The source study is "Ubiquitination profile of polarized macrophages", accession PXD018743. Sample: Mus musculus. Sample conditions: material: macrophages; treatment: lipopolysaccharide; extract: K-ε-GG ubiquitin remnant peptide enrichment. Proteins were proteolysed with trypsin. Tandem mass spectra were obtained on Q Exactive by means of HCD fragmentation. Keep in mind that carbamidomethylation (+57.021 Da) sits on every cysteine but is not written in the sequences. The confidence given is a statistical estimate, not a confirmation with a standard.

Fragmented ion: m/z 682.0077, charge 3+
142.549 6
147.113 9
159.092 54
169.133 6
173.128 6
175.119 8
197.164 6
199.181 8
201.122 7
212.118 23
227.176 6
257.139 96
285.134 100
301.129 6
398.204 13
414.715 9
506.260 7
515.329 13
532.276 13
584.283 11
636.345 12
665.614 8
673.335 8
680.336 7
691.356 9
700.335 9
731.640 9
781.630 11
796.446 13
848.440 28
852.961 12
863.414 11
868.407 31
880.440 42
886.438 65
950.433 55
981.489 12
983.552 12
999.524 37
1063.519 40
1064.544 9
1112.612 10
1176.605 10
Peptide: HFPSVNWLISYSKYM(ox)R (0.90)
Modified residues: oxidation on M15
Molecular formula: C96H138N24O24S
Mass error: -1.2 ppm
Bonds covered: 7 of 15
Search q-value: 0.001
Protein: V-type proton ATPase catalytic subunit A (Atp6v1a, P50516)
Residues: 444-459
Peak assignments:
m/z 175.119: y1
m/z 700.335: y5
m/z 863.414: y6
m/z 950.433: y7
m/z 1063.519: y8
m/z 1176.605: y9
m/z 880.440: y14^2+
m/z 285.134: b2
m/z 868.407: b7
m/z 981.489: b8
m/z 636.345: y5-CH4SO
m/z 886.438: y7-CH4SO
m/z 999.524: y8-CH4SO
m/z 1112.612: y9-CH4SO
m/z 673.335: y10-NH3^2+
m/z 848.440: y14-CH4SO^2+
m/z 257.139: a2
m/z 173.128: int IS-CO
m/z 199.181: int LI-CO
m/z 201.122: int IS
m/z 227.176: int LI
m/z 301.129: int NW
m/z 398.204: int PSVN
m/z 584.283: int PSVNW
m/z 159.092: imm. W